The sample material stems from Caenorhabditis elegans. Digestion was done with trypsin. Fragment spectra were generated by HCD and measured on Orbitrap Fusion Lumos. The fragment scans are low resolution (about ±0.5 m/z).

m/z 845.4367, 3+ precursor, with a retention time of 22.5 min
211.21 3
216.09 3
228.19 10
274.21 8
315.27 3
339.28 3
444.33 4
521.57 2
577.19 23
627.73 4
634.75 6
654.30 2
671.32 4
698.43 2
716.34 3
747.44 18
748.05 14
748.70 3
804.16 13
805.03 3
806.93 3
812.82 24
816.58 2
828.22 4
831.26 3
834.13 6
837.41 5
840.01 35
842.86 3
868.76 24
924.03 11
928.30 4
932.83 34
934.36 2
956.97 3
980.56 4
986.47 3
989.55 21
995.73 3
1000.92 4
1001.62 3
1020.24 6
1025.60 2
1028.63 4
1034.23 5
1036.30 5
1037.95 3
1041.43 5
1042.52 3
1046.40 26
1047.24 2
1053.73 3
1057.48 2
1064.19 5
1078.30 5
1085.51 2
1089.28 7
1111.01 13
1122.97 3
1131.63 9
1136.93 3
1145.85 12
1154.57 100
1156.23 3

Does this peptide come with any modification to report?
No, none.

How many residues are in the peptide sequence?
It contains 22 residues.

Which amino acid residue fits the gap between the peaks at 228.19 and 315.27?
The gap comes to 87.08. The residue that fits is serine (S), residue mass 87.03.

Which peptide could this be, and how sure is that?
VKSENLQEIPEDIANRTHGEVR 0.99

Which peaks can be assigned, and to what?
y20++ 1154.57
y16++ 932.83
y18++ 1046.40
y21+++ 812.82
y15++ 868.76
y10++ 577.19
y13++ 747.44
y19++ 1111.01
y14++ 804.16
b2+ 228.19
y2+ 274.21
b9+ 1041.43
y7-NH3+ 837.41
b6+ 671.32
b4+ 444.33
b9+ 13C 1042.52
b2-NH3+ 211.21
b3+ 315.27
y6+ 698.43

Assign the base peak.
It is y20++ at m/z 1154.57: the last 20 residues (SENLQEIPEDIANRTHGEVR), charge 2+.

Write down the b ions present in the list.
b2, b3, b4, b6 and b9.

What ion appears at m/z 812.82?
Peak at m/z 812.82, assigned y21+++: the last 21 residues (KSENLQEIPEDIANRTHGEVR), charge 3+.